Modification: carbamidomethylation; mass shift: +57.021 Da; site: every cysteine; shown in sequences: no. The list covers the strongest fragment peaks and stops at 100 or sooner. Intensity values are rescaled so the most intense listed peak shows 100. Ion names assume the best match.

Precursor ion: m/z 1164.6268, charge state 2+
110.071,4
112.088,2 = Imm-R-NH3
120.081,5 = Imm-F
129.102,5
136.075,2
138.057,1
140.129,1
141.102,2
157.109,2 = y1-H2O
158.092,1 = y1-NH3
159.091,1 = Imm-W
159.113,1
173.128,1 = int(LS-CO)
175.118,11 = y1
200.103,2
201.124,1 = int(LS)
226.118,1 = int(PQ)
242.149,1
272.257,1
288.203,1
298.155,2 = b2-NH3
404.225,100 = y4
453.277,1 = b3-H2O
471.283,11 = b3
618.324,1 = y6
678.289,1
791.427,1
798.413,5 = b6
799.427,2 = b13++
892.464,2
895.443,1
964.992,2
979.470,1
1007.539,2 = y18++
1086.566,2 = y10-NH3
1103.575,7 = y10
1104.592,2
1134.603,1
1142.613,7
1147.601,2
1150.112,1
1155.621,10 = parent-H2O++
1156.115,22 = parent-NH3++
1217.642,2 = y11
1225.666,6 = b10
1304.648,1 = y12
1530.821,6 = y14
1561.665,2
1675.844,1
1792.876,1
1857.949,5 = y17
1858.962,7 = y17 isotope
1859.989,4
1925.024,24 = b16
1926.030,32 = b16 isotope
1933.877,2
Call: WKRPTELLSNPQFIVDGATR
Certainty: 99%
PTMs: none; Calculated monoisotopic mass: 2327.2386 Da; Mass error: +0.2 ppm; Explained intensity: 84%; Backbone bonds with an ion: 10 of 19; Protein: Calpain-1 catalytic subunit (CAPN1, P07384); Protein's organism: Homo sapiens; Precursor neutral mass: 2327.239 Da; Order not fixed by the main ion series: W1-K2, P4-E6, P11-F13, V15-D16, G17-T19

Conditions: Origin (species): Homo sapiens. Fragmentation was done with HCD.